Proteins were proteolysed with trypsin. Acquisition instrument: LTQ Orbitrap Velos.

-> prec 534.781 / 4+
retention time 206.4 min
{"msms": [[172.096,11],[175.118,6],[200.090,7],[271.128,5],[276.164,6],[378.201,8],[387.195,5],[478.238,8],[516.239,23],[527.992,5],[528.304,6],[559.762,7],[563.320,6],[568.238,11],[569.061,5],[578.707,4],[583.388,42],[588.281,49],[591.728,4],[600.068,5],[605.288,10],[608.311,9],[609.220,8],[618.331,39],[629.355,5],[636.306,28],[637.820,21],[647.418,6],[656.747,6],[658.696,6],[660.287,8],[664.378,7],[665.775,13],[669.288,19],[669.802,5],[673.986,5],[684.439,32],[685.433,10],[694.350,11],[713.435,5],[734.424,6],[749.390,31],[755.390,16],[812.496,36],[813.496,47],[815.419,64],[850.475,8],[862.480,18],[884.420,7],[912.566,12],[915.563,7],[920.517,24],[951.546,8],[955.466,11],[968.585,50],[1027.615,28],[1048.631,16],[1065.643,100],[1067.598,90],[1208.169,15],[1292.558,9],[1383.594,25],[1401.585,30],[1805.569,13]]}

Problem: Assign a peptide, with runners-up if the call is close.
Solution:
- NLDHGVLLVGYAEHGFAPAR - very high, 99%

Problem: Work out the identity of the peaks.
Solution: {"y_1": 175.118, "y_7++": 378.201, "y_9++": 478.238, "y_10++": 559.762, "y_11++": 588.281, "a_6": 608.311, "y_6": 618.331, "b_6": 636.306, "y_12++": 637.820, "y_13++": 694.350, "b_7": 749.390, "y_7": 755.390, "b_8": 862.480, "y_8": 884.420, "y_9": 955.466}